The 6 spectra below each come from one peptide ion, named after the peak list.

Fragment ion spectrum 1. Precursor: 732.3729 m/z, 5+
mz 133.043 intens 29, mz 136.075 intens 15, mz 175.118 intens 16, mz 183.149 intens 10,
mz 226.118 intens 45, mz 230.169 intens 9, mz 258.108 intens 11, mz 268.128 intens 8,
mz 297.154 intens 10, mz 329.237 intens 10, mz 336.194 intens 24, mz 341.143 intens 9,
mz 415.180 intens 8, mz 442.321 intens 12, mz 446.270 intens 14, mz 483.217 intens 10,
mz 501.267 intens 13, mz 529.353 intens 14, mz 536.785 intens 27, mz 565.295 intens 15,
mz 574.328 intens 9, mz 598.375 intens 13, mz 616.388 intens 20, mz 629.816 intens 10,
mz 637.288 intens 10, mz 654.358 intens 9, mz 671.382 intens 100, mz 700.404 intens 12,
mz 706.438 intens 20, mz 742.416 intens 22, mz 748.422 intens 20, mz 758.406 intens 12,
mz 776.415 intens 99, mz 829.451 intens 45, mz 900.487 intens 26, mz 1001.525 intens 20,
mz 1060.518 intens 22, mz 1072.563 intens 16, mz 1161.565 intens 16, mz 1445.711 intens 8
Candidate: [+229.1629]-VLSSC[+57.0215]PQAGEATLLAPSTEAGGGLTC[+57.0215]ASAPQGTLR (99%)
Modified residues: a TMT 6/10/11-plex tag on the N-terminus, carbamidomethylation on C5 and carbamidomethylation on C26 | Protein's organism: Homo sapiens
Peak identities: 133.043 = Imm-C(cam); 175.118 = y1; 226.118 = int PQ; 230.169 = cleaved tag; 258.108 = int AGE; 297.154 = int PQA; 329.237 = b1; 336.194 = y6++; 415.180 = int PSTE; 442.321 = b2; 446.270 = y4; 483.217 = int PQAGE; 529.353 = b3; 574.328 = y5; 598.375 = b4-H2O; 616.388 = b4; 654.358 = y6-NH3; 671.382 = y6; 742.416 = y7; 748.422 = a5; 758.406 = b5-H2O; 776.415 = b5; 829.451 = y8; 900.487 = y9; 1001.525 = b7; 1060.518 = y10; 1072.563 = b8; 1161.565 = y11; 1445.711 = y15

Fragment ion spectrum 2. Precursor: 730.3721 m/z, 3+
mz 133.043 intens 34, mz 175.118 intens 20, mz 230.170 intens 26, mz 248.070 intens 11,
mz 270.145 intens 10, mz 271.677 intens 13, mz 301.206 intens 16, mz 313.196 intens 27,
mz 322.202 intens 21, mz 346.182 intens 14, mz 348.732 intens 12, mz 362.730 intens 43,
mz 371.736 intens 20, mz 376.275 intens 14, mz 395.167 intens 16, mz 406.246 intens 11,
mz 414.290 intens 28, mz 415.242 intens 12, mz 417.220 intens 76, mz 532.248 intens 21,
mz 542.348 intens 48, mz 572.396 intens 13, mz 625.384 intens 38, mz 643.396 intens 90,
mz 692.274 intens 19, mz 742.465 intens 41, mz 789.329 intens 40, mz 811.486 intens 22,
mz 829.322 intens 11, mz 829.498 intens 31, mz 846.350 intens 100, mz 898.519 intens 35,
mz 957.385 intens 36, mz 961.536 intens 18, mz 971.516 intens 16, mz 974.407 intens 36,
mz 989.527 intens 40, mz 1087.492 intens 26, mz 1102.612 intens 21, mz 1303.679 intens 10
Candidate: [+229.1629]-AIQTVSC[+57.0215]LLQGPC[+57.0215]DAGNR (99%)
Modified residues: a TMT 6/10/11-plex tag on the N-terminus, carbamidomethylation on C7 and carbamidomethylation on C13 | Protein's organism: Homo sapiens
Peak identities: 133.043 = Imm-C(cam); 175.118 = y1; 230.170 = cleaved tag; 248.070 = int SC[+57.0215]; 301.206 = b1; 346.182 = y3; 395.167 = y7++; 414.290 = b2; 417.220 = y4; 532.248 = y5; 542.348 = b3; 625.384 = b4-H2O; 643.396 = b4; 692.274 = y6; 742.465 = b5; 789.329 = y7; 811.486 = b6-H2O; 829.322 = y8-NH3; 829.498 = b6; 846.350 = y8; 957.385 = y9-NH3; 961.536 = a7; 971.516 = b7-H2O; 974.407 = y9; 989.527 = b7; 1087.492 = y10; 1102.612 = b8

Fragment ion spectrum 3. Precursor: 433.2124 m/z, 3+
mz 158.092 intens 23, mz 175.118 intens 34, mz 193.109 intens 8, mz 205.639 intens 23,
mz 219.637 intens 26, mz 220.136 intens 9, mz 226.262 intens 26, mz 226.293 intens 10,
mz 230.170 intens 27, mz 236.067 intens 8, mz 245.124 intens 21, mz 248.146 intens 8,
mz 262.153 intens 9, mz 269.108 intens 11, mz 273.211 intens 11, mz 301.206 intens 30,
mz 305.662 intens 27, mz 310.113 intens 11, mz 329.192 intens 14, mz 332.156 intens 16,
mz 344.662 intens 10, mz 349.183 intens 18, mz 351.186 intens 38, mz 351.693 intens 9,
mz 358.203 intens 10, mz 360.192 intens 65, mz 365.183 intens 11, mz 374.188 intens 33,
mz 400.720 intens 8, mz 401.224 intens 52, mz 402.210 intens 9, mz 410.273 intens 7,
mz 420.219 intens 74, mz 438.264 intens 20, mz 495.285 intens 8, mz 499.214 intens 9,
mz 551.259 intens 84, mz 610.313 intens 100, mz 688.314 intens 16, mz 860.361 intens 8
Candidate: [+229.1629]-AHGDHMASSR (99%)
Modified residues: a TMT 6/10/11-plex tag on the N-terminus | Protein's organism: Homo sapiens
Peak identities: 158.092 = y1-NH3; 175.118 = y1; 219.637 = b2++; 230.170 = cleaved tag; 245.124 = y2-NH3; 248.146 = b3++; 262.153 = y2; 269.108 = int HM; 273.211 = a1; 301.206 = b1; 305.662 = b4++; 310.113 = int HGD; 332.156 = y3-NH3; 344.662 = y6++; 349.183 = y3; 365.183 = b5-H2O++; 374.188 = b5++; 402.210 = y4-H2O; 410.273 = a2; 420.219 = y4; 438.264 = b2; 495.285 = b3; 499.214 = y9++; 551.259 = y5; 610.313 = b4; 688.314 = y6; 860.361 = y8

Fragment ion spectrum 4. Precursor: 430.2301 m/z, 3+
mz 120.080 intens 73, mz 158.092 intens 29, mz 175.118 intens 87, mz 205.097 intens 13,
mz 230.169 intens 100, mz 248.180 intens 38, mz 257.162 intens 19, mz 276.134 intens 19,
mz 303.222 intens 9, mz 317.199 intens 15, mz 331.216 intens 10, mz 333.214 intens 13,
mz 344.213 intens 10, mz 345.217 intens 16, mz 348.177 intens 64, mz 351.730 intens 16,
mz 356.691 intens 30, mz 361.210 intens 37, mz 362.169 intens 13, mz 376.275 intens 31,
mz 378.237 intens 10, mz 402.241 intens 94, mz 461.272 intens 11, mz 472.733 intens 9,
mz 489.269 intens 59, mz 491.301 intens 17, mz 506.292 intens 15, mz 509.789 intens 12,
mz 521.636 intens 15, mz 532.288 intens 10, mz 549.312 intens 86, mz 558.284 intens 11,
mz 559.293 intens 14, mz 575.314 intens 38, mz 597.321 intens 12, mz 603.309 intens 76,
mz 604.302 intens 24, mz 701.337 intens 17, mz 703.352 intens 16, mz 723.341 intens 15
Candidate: [+229.1629]-MQNHFGAVR (99%)
Modified residues: a TMT 6/10/11-plex tag on the N-terminus | Protein's organism: Homo sapiens
Peak identities: 120.080 = Imm-F; 158.092 = y1-NH3; 175.118 = y1; 205.097 = int FG; 230.169 = cleaved tag; 257.162 = y2-NH3; 276.134 = int FGA; 333.214 = a1; 361.210 = b1; 402.241 = y4; 461.272 = a2; 472.733 = b6++; 489.269 = b2; 532.288 = y5-NH3; 549.312 = y5; 575.314 = a3; 603.309 = b3; 723.341 = b4-NH3

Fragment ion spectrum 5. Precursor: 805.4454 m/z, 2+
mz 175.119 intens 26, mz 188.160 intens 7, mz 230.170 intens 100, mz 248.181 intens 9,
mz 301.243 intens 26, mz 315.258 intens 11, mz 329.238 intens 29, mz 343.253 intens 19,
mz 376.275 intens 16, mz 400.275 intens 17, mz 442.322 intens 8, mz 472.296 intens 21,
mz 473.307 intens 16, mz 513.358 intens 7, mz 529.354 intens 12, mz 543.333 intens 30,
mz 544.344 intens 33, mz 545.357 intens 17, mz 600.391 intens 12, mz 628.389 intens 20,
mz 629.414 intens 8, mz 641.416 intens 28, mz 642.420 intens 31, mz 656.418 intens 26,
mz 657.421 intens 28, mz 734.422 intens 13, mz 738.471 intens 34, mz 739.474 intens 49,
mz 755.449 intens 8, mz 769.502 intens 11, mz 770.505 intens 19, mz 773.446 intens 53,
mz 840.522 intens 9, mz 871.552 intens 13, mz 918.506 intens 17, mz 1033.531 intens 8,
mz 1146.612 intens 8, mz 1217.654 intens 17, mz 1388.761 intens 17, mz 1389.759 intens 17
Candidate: [+229.1629]-VALDM[+15.9949]TTLTIMR (90%); else [+229.1629]-VALDMTTLTIM[+15.9949]R (5%)
Modified residues: a TMT 6/10/11-plex tag on the N-terminus and oxidation on M5 | Protein's organism: Homo sapiens
Peak identities, taking the likeliest candidate: 175.119 = y1; 230.170 = cleaved tag; 301.243 = a1; 329.238 = b1; 400.275 = b2; 513.358 = b3; 600.391 = a4; 628.389 = b4; 734.422 = y6; 773.446 = p-CH4SO++; 918.506 = y8-CH4SO; 1033.531 = y9-CH4SO; 1146.612 = y10-CH4SO; 1217.654 = y11-CH4SO

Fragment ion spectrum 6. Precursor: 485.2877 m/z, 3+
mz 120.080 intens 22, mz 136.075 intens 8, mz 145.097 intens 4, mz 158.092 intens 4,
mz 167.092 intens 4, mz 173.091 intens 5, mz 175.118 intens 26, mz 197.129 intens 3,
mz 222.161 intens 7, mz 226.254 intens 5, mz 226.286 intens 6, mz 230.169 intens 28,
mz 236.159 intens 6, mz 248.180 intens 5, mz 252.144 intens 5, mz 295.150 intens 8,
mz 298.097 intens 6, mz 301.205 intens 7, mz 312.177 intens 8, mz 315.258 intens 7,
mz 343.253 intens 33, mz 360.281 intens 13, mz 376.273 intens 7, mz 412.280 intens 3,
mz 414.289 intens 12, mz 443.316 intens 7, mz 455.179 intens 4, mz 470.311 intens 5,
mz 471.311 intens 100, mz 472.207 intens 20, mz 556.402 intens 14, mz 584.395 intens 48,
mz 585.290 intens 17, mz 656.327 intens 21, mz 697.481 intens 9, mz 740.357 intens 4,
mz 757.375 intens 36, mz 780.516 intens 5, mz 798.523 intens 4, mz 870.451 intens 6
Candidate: [+229.1629]-LQILTALC[+57.0215]HR (99%)
Modified residues: a TMT 6/10/11-plex tag on the N-terminus and carbamidomethylation on C8 | Protein's organism: Homo sapiens
Peak identities: 145.097 = int TA-CO; 158.092 = y1-NH3; 173.091 = int TA; 175.118 = y1; 230.169 = cleaved tag; 295.150 = y2-NH3; 298.097 = int C[+57.0215]H; 312.177 = y2; 315.258 = a1; 343.253 = b1; 443.316 = a2; 455.179 = y3-NH3; 471.311 = b2; 472.207 = y3; 556.402 = a3; 584.395 = b3; 585.290 = y4; 656.327 = y5; 697.481 = b4; 757.375 = y6; 780.516 = b5-H2O; 798.523 = b5; 870.451 = y7

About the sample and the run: The sample analysed here came from Homo sapiens. Sample conditions: strain: SaOS-2; material: osteosarcoma cells; tmt mix: MST4 overexpression and empty vector control, three replicates each. Protein digestion was performed with trypsin. Instrument: Orbitrap Fusion (fragmentation by HCD).